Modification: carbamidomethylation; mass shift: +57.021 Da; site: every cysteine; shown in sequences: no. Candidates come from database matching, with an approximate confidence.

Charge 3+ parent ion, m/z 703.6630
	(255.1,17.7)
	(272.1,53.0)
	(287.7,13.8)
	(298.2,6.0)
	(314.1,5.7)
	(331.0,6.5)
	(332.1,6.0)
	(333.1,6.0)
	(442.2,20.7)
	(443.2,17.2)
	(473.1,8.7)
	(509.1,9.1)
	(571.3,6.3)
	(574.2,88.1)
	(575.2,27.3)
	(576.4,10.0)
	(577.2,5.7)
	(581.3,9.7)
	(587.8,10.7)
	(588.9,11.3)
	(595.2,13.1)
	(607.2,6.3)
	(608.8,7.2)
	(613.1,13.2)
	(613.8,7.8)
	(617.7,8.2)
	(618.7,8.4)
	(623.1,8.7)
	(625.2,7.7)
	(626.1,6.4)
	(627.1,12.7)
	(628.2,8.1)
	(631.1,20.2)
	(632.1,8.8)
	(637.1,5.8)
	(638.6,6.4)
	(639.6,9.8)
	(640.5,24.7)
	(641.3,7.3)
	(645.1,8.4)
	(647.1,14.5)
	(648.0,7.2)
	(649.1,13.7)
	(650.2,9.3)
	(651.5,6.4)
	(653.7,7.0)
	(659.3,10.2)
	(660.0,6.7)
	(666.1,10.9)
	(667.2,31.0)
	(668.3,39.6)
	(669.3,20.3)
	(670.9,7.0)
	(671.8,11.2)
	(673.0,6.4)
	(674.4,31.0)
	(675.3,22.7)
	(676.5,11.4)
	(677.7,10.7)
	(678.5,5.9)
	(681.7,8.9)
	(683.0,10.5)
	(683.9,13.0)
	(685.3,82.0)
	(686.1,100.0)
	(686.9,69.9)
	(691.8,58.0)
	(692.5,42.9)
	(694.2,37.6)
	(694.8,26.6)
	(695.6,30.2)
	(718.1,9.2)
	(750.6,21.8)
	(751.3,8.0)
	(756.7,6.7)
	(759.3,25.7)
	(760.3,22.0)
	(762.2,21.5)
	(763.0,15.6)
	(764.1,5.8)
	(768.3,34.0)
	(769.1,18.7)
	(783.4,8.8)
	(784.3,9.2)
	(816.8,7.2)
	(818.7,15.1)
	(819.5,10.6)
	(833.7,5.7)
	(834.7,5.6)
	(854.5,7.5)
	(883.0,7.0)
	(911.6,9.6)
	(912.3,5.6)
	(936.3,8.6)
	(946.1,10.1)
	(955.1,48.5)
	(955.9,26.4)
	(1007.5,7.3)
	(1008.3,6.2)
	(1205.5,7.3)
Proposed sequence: SLSGQASTAEKDGDSTPGSSAR, probability 99%
Modified residues: none; Molecular formula: C82H137N27O38; Cleavages seen: 11 of 21; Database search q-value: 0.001; Precursor neutral mass: 2107.967 Da
Interpreted peaks: 574.2 -> y6, 955.1 -> y20^2+, 768.3 -> b16^2+, 674.4 -> b14^2+, 575.2 -> y6 13C, 759.3 -> b16-H2O^2+, 762.2 -> y8, 818.7 -> y17^2+, 911.6 -> y19^2+, 718.1 -> b15^2+, 783.4 -> y16^2+, 473.1 -> b5, 816.8 -> b17^2+, 653.7 -> y13^2+, 883.0 -> y18^2+, 333.1 -> y3

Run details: Proteins were cut into peptides with trypsin. The fragmentation method was CID. Low-resolution MS/MS; allow 0.5 m/z on fragment masses.